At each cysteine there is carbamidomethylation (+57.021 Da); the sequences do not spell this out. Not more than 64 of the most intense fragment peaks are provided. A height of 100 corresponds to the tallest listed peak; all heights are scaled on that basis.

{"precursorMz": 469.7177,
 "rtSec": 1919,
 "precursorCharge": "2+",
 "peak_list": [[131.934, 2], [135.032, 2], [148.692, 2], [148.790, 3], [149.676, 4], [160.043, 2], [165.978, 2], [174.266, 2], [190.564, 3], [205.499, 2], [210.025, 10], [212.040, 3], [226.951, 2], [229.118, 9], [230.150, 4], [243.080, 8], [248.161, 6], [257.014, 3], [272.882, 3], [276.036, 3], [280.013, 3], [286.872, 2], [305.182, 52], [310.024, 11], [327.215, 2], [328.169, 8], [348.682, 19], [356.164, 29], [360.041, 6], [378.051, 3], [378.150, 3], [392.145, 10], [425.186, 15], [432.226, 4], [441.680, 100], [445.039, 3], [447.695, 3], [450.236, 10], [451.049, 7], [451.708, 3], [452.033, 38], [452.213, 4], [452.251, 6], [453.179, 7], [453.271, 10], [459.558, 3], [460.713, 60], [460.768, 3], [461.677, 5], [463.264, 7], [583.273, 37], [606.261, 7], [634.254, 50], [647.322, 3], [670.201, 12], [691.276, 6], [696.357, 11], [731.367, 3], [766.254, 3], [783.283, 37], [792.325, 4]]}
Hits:
1. [-17.0265]-QMLDYGTK (95%)
Modifications: cyclisation to pyroglutamate on the N-terminus
Chemical formula: C41H63N9O14S
Theoretical neutral mass: 937.4215 Da
Precursor error: -0.7 ppm
Bond coverage: 5 of 7
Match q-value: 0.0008
Source protein: Succinate--CoA ligase [ADP-forming] subunit alpha (sucD, P66866)
Species: Staphylococcus aureus
Precursor neutral mass: 937.421 Da
Order taken from the database: Q1-M2, D4-Y5
Peak identities:
248.161	y2
305.182	y3
583.273	y5
696.357	y6
348.682	y6^2
243.080	b2
356.164	b3
634.254	b5
691.276	b6
792.325	b7
230.150	y2-H2O
450.236	y4-H2O
453.179	b4-H2O
328.169	a3
606.261	a5
460.713	precursor-H2O^2
229.118	internal-LD

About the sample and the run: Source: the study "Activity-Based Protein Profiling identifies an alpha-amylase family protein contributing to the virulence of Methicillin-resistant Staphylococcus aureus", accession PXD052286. This sample is of Staphylococcus aureus origin. Sample conditions: strain: USA300 JE2; material: cells; medium: tryptic soy agar with 100 mM MgCl2; time: 24 h growth; extract: streptavidin enrichment of probe-labelled proteins. The digesting enzyme was trypsin. Which instrument and fragmentation? LTQ Orbitrap and CID.